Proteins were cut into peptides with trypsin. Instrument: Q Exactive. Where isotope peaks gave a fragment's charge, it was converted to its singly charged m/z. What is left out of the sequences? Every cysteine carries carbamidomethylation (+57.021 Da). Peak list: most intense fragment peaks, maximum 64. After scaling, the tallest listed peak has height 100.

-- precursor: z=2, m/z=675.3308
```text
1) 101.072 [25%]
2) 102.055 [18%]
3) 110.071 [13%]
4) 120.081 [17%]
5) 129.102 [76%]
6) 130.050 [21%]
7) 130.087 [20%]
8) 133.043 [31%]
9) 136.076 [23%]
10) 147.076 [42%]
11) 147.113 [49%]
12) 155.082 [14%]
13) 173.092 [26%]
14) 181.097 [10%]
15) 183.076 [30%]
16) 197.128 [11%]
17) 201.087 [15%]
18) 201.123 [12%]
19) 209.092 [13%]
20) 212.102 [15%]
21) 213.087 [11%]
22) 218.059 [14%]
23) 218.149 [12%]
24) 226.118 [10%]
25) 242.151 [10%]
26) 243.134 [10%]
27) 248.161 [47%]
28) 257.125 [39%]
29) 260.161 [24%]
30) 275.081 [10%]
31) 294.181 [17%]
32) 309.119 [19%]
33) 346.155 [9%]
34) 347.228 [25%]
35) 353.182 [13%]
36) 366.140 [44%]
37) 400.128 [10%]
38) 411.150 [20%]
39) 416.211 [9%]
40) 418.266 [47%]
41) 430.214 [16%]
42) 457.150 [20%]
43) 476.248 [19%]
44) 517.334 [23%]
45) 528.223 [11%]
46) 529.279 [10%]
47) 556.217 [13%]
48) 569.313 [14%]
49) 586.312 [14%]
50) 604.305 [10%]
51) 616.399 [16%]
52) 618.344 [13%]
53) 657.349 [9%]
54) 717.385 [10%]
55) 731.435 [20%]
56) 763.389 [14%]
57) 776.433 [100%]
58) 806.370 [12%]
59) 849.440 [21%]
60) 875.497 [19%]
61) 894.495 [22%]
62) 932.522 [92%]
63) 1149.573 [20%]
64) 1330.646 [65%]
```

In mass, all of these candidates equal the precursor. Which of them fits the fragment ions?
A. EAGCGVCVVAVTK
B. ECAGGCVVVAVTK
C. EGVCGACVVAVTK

A, that is, EAGCGVCVVAVTK. Matched b and y fragment ions: 11 for A, 8 for B and 7 for C.

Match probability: 0.99
Assigned peaks: {"102.055": "a(1)", "129.102": "y(1)-H2O", "130.087": "y(1)-NH3", "133.043": "imm C(cam)", "147.113": "y(1)", "173.092": "a(2)", "183.076": "b(2)-H2O", "201.087": "b(2)", "201.123": "int VT", "218.059": "int GC", "248.161": "y(2)", "275.081": "int GCG", "347.228": "y(3)", "400.128": "b(4)-H2O", "418.266": "y(4)", "430.214": "int CVVA", "457.150": "b(5)-H2O", "517.334": "y(5)", "556.217": "b(6)-H2O", "616.399": "y(6)", "776.433": "y(7)", "875.497": "y(8)", "932.522": "y(9)", "1149.573": "y(11)"}